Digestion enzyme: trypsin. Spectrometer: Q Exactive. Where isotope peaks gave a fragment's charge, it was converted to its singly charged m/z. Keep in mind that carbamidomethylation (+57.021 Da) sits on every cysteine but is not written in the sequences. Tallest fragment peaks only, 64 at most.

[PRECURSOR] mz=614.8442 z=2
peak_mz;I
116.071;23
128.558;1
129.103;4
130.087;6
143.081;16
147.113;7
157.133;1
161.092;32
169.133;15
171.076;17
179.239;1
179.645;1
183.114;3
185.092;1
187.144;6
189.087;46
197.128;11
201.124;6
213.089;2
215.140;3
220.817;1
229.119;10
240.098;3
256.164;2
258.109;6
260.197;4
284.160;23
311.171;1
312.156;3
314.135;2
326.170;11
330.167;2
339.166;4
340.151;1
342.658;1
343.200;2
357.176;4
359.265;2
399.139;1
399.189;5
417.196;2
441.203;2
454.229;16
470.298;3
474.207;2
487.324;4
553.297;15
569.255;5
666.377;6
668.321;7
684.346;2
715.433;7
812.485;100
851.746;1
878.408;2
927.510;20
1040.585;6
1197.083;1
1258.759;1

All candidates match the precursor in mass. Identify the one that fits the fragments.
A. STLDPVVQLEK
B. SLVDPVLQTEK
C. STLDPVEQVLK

C. Matches among the b and y ions: 7 for A, 2 for B and 9 for C.

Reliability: high
Assignments: 812.485 is y7, 189.087 is b2, 161.092 is a2, 284.160 is b3-H2O, 927.510 is y8, 171.076 is b2-H2O, 454.229 is PVEQ internal, 169.133 is PV-CO internal, 553.297 is PVEQV internal, 197.128 is PV internal, 326.170 is LDP internal, 229.119 is LD internal, 715.433 is y6, 147.113 is y1, 666.377 is PVEQVL internal, 201.124 is LD-CO internal, 130.087 is y1-NH3, 258.109 is EQ internal, 187.144 is TL-CO internal, 399.189 is b4-H2O, 357.176 is VEQ internal, 129.103 is y1-H2O, 260.197 is y2, 487.324 is y4, 339.166 is VEQ-H2O internal, 215.140 is TL internal, 312.156 is DPV internal, 240.098 is EQ-H2O internal, 470.298 is y4-NH3, 330.167 is TLD internal, 417.196 is b4, 359.265 is y3, 213.089 is DP internal, 185.092 is DP-CO internal